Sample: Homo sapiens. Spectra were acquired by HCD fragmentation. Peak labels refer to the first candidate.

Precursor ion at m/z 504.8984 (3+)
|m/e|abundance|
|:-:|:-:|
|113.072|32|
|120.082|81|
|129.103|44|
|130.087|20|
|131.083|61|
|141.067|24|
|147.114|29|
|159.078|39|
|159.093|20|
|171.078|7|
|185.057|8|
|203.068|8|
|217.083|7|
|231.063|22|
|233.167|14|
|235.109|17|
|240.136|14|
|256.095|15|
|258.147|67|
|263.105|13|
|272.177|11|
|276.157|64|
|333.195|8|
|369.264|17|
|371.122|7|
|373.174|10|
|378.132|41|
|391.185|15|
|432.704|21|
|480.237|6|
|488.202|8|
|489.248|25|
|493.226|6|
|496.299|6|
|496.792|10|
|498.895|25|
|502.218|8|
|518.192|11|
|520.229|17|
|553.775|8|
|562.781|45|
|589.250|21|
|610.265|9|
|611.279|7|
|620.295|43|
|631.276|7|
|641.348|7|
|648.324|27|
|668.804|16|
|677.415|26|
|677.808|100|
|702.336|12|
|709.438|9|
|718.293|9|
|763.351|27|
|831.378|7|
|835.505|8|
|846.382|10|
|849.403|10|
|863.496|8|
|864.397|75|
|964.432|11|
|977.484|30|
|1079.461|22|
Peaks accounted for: y1 147.11, y2 276.16, y3 391.19, y4 520.23, y5 648.32, y6 763.35, y7 864.40, y7++ 432.70, y8 977.48, y8++ 489.25, y9++ 562.78, y10++ 620.30, y11++ 677.81, b2 159.08, y1-H2O 129.10, y1-NH3 130.09, y2-H2O 258.15, y3-H2O 373.17, y4-H2O 502.22, y7-H2O 846.38, y8-H2O++ 480.24, y9-H2O++ 553.78, y11-H2O++ 668.80, b2-H2O 141.07, b3-H2O 256.10, b4-H2O 371.12, b5-H2O 518.19, b6-H2O 631.28, b11-H2O++ 610.27, a2 131.08, precursor-H2O+++ 498.90, internal DD-CO 203.07, internal TD 217.08, internal DD 231.06, internal DF-CO 235.11, internal DF 263.11, internal DDF 378.13, internal DKED 488.20, immonium F 120.08
Sequences that fit:
1) GTDDFLTDKEDEK: 0.99
Modifications: none
Elemental formula: C63H97N15O28
Theoretical neutral mass: 1511.6627 Da
Matched intensity: 78%
Backbone bonds with an ion: 11 of 12
Protein: Surfeit locus protein 2 (SURF2, Q15527)
Species: Homo sapiens
Order taken from the database: G1-T2